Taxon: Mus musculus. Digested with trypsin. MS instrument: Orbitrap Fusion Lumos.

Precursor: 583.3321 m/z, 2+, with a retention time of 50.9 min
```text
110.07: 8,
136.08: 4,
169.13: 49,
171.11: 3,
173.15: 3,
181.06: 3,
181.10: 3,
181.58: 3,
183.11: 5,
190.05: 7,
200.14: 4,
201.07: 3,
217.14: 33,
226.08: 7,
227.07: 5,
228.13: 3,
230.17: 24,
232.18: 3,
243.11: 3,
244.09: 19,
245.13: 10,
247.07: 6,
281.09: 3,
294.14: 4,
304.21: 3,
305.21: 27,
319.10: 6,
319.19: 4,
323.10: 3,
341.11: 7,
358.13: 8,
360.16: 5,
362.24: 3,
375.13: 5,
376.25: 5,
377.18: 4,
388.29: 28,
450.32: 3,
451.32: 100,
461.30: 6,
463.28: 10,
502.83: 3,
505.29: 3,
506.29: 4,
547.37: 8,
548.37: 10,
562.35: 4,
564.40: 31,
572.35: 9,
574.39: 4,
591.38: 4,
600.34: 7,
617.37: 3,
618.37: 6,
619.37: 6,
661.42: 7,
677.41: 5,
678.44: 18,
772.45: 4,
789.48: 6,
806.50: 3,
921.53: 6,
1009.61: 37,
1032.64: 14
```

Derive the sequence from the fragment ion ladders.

Precursor m/z 583.3321, charge 2+, neutral mass 1164.650 Da.

Here is the y series, read from the C-terminus and starting from water plus a proton (19.018):
y1 451.32: +432.30 = K(+304.21)
y2 564.40: +113.08 = L/I
y3 678.44: +114.04 = N
y4 806.50: +128.06 = Q
y5 921.53: +115.03 = D
Between the last y ion and the whole peptide (MH+): 244.13 = a mass that would fit F + P, or L/I + M

With a proton (1.007) as the starting point, the b ladder from the N-terminus reads:
b2 245.13: +244.12 = a mass that would fit F + P, or L/I + M
b3 360.16: +115.03 = D

Result: [244.12]DQNLK[TMTpro], incomplete where a mass is shown. L = Leu or Ile.

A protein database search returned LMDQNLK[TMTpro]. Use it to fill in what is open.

244.12 Da is LM, whose residues add up to 244.125.
Calculated mass 1164.650 Da; observed 1164.650 Da.

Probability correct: 98%
Annotated peaks:
mz,ion
451.32,y1
564.40,y2
678.44,y3
806.50,y4
921.53,y5
245.13,b2
360.16,b3
661.42,y3-NH3
789.48,y4-NH3
217.14,a2
358.13,int DQN
375.13,int MDQ
305.21,cleaved tag